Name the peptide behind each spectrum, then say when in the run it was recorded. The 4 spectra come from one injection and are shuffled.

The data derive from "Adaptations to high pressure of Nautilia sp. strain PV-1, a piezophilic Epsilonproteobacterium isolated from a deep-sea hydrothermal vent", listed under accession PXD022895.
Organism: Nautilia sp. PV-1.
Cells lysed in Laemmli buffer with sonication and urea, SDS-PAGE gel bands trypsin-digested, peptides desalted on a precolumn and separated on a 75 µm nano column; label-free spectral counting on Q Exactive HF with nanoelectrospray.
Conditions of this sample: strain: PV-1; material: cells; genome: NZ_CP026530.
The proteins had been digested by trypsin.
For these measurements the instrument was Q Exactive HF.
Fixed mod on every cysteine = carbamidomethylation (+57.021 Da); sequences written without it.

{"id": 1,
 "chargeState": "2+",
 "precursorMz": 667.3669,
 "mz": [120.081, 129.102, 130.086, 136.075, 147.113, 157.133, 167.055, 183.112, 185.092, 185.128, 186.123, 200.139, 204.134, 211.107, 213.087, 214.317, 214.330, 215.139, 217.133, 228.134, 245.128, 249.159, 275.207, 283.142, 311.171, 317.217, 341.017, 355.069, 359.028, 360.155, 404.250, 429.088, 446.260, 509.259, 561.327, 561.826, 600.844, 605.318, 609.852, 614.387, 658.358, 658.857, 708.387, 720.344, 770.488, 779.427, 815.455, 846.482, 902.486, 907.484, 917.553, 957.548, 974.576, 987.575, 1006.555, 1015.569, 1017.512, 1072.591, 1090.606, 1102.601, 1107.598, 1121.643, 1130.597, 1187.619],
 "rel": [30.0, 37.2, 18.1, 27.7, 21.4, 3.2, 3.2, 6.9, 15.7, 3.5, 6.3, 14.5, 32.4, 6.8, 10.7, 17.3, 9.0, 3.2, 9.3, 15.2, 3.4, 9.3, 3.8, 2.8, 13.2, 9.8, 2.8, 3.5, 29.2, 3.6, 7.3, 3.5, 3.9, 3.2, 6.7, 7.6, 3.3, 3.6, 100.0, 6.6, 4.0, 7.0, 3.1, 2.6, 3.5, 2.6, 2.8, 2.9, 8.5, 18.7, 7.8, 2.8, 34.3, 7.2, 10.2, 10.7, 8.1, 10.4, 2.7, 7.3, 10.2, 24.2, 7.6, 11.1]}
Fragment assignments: 147.113 (y_1 +K), 204.134 (y_2 +G), 317.217 (y_3 +L), 404.250 (y_4 +S), 614.387 (y_6 +PL), 770.488 (y_7 +R), 917.553 (y_8 +F), 974.576 (y_9 +G), 1121.643 (y_10 +F), 561.327 (y_10(2+)), 609.852 (y_11(2+) +P), 213.087 (b_2 +DP), 360.155 (b_3 +F), 720.344 (b_6 +GFR), 1017.512 (b_9 +PLS), 509.259 (b_9(2+)), 1130.597 (b_10 +L), 1187.619 (b_11 +G), 129.102 (y_1-18), 130.086 (y_1-17), 186.123 (y_2-18), 957.548 (y_9-17), 600.844 (y_11-18(2+)), 185.092 (a_2), 1102.601 (a_10), 658.358 (precursor-18(2+)), 658.857 (precursor-17(2+)), 217.133 (int(PF-28)), 245.128 (int(PF)), 605.318 (int(PFGFR)), 120.081 (imm(F)), 561.826 (y_10(2+) iso1)
Call: DPFGFRPLSLGK (prob. 99%)
Elution time: 125.0 minutes

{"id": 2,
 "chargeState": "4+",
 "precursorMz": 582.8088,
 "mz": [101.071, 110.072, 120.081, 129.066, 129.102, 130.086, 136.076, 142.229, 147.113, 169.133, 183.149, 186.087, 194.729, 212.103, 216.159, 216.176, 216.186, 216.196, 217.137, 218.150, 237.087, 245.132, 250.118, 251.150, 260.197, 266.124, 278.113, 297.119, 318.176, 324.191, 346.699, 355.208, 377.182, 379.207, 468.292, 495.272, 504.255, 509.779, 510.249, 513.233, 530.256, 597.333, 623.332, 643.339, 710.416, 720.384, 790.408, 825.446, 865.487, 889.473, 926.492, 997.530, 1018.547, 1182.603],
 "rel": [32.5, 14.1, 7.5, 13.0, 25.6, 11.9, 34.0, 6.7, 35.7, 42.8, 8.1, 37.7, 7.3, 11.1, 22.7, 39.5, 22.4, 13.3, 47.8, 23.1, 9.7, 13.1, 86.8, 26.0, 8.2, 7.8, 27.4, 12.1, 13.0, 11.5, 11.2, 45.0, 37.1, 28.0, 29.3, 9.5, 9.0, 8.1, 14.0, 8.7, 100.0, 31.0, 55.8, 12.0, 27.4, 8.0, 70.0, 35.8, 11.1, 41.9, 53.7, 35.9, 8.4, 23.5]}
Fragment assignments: 147.113 (y_1 +K), 218.150 (y_2 +A), 355.208 (y_3 +H), 468.292 (y_4 +I), 597.333 (y_5 +E), 710.416 (y_6 +I), 825.446 (y_7 +D), 926.492 (y_8 +T), 997.530 (y_9 +A), 1182.603 (y_11 +GQ), 245.132 (b_2 +IM), 495.272 (b_4 +IH), 623.332 (b_5 +Q), 720.384 (b_6 +P), 1018.547 (b_10), 509.779 (b_10(2+)), 129.102 (y_1-18), 130.086 (y_1-17), 217.137 (a_2), 186.087 (int(GGA)), 379.207 (int(IHQ)), 510.249 (int(MIHQ)), 101.071 (imm(Q)), 110.072 (imm(H))
Call: IMIHQPLGGAQGQATDIEIHAK (prob. 99%)
Elution time: 89.2 minutes

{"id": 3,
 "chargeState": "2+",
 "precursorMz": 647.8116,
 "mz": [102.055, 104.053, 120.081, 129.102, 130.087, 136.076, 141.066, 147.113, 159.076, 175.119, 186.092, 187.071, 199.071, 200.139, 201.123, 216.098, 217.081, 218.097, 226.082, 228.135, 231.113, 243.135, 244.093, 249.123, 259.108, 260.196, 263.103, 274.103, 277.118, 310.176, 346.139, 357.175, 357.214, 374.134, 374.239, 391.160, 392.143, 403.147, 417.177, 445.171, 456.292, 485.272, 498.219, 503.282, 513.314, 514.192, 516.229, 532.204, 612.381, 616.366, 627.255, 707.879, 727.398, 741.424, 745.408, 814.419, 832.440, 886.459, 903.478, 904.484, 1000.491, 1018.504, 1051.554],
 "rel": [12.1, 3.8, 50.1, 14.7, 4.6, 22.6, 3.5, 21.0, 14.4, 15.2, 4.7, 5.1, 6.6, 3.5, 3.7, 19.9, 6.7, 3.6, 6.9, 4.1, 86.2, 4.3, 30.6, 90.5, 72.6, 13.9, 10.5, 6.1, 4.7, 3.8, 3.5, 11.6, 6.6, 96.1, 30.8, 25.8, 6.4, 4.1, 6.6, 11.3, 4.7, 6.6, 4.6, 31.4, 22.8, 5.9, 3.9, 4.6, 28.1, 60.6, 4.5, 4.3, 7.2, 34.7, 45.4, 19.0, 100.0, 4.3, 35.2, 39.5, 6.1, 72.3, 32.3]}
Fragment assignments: 147.113 (y_1 +K), 260.196 (y_2 +L), 374.239 (y_3 +N), 503.282 (y_4 +E), 616.366 (y_5 +L), 745.408 (y_6 +E), 832.440 (y_7 +S), 903.478 (y_8 +A), 1018.504 (y_9 +D), 277.118 (b_2 +EF), 392.143 (b_3 +D), 129.102 (y_1-18), 130.087 (y_1-17), 357.214 (y_3-17), 485.272 (y_4-18), 727.398 (y_6-18), 1000.491 (y_9-18), 259.108 (b_2-18), 374.134 (b_3-18), 445.171 (b_4-18), 532.204 (b_5-18), 102.055 (a_1), 249.123 (a_2), 141.066 (int(AS-18)), 159.076 (int(AS)), 187.071 (int(DA)), 199.071 (int(SE-18)), 200.139 (int(NL-28)), 216.098 (int(EN-28)), 217.081 (int(SE)), 226.082 (int(EN-18)), 228.135 (int(NL)), 243.135 (int(EL)), 244.093 (int(EN)), 263.103 (int(FD)), 274.103 (int(DAS)), 357.175 (int(LEN)), 403.147 (int(DASE)), 120.081 (imm(F)), 904.484 (y_8 iso1)
Call: EFDASELENLK (prob. 99%)
Elution time: 108.2 minutes

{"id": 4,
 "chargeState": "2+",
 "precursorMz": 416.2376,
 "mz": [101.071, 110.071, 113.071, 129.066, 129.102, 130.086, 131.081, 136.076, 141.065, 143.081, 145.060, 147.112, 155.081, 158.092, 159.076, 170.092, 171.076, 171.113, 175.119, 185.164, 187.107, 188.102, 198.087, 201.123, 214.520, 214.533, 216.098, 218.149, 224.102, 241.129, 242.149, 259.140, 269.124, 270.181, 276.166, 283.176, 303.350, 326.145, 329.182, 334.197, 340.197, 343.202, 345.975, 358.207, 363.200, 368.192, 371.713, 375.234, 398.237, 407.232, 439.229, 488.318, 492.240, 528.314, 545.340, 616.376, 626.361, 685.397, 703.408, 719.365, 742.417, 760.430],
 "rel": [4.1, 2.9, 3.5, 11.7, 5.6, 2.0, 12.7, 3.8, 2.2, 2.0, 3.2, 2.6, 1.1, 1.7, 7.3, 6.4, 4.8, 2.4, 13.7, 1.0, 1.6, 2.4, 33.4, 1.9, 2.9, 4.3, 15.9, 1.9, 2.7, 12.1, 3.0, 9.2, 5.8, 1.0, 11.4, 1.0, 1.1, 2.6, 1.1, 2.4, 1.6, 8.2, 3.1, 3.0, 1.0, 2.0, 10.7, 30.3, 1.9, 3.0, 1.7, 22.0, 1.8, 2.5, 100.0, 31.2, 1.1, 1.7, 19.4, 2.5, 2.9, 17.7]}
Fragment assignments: 175.119 (y_1 +R), 276.166 (y_2 +T), 375.234 (y_3 +V), 488.318 (y_4 +L), 545.340 (y_5 +G), 616.376 (y_6 +A), 703.408 (y_7 +S), 760.430 (y_8 +G), 129.066 (b_2 +AG), 216.098 (b_3 +S), 158.092 (y_1-17), 259.140 (y_2-17), 358.207 (y_3-17), 528.314 (y_5-17), 685.397 (y_7-18), 343.202 (y_7-18(2+)), 742.417 (y_8-18), 371.713 (y_8-18(2+)), 198.087 (b_3-18), 269.124 (b_4-18), 326.145 (b_5-18), 439.229 (b_6-18), 101.071 (a_2), 188.102 (a_3), 407.232 (precursor-18(2+)), 131.081 (int(SA-28)), 141.065 (int(SA-18)), 145.060 (int(GS)), 159.076 (int(SA)), 171.113 (int(GL)), 201.123 (int(VT)), 242.149 (int(AGL)), 270.181 (int(GLV)), 329.182 (int(SAGL))
Call: AGSAGLVTR (prob. 99%)
Elution time: 36.0 minutes